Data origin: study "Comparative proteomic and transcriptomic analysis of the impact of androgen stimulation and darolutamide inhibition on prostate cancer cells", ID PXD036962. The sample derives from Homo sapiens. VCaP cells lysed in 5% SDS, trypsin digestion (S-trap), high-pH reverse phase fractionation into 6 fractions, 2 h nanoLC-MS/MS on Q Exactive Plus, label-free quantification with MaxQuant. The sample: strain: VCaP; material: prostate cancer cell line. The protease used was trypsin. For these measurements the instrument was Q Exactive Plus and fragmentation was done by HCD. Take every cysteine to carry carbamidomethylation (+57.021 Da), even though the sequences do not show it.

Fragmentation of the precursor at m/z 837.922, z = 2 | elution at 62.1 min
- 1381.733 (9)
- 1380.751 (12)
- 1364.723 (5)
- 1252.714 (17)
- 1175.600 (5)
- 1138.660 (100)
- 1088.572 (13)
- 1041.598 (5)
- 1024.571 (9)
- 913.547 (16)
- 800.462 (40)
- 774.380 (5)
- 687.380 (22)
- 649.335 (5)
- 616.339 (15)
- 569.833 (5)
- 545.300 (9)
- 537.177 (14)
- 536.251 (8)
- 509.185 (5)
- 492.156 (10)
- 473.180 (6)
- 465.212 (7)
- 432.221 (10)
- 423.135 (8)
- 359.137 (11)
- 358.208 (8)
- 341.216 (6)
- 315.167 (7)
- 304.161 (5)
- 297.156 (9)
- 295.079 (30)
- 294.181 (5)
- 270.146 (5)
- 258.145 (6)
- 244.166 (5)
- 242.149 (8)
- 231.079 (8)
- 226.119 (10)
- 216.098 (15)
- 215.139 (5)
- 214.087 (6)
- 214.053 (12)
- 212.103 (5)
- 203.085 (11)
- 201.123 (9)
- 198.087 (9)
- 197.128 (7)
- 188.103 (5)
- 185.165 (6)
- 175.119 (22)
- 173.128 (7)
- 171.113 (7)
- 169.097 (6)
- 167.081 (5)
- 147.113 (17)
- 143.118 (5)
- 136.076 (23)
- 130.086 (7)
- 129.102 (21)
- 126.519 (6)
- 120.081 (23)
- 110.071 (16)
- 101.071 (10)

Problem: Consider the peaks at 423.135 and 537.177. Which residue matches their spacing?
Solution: Difference 114.042, in line with asparagine (N) (residue mass 114.043).

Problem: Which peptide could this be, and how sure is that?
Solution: M(ox)M(ox)QNPQILAALQER
Probability correct: 0.99

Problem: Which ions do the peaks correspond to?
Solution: 101.071 immonium Q | 175.119 y1+ | 212.103 internal NP | 226.119 internal PQ | 231.079 b2-CH4SO+ | 242.149 internal QI | 295.079 b2+ | 304.161 y2+ | 359.137 b3-CH4SO+ | 423.135 b3+ | 432.221 y3+ | 473.180 b4-CH4SO+ | 509.185 a4+ | 537.177 b4+ | 545.300 y4+ | 569.833 y10++ | 616.339 y5+ | 687.380 y6+ | 800.462 y7+ | 913.547 y8+ | 1024.571 y9-NH3+ | 1041.598 y9+ | 1138.660 y10+ | 1252.714 y11+ | 1380.751 y12+

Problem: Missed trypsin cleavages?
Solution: Missed sites: 0.